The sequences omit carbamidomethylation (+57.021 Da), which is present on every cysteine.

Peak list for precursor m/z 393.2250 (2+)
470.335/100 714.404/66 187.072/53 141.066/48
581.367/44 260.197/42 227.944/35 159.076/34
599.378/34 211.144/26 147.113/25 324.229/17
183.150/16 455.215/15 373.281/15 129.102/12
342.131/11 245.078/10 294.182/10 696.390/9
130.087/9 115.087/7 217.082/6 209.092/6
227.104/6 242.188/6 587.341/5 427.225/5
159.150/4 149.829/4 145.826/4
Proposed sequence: ADEPLLK (almost certain)
PTMs: none | Formula: C35H60N8O12 | Calculated mass: 784.4331 Da | Error: +3.0 ppm | Matched intensity: 82% | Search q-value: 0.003 | Residues whose order the peaks leave open: none
Peak assignments: 129.102 [y1-H2O], 130.087 [y1-NH3], 147.113 [y1], 159.076 [a2], 183.150 [int. PL-CO], 187.072 [b2], 209.092 [int. EP-H2O], 211.144 [int. PL], 217.082 [int. DE-CO], 227.104 [int. EP], 242.188 [y2-H2O], 245.078 [int. DE], 260.197 [y2], 324.229 [int. PLL], 342.131 [int. DEP], 373.281 [y3], 455.215 [int. DEPL], 470.335 [y4], 581.367 [y5-H2O], 599.378 [y5], 696.390 [y6-H2O], 714.404 [y6]

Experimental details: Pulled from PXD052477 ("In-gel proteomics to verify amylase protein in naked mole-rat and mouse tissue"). Species in the dataset: Mus musculus and Heterocephalus glaber. Recorded for this sample: extract: in-gel tryptic digest. The digest was prepared with trypsin. Fragmentation by HCD; spectra measured on Orbitrap Exploris 480.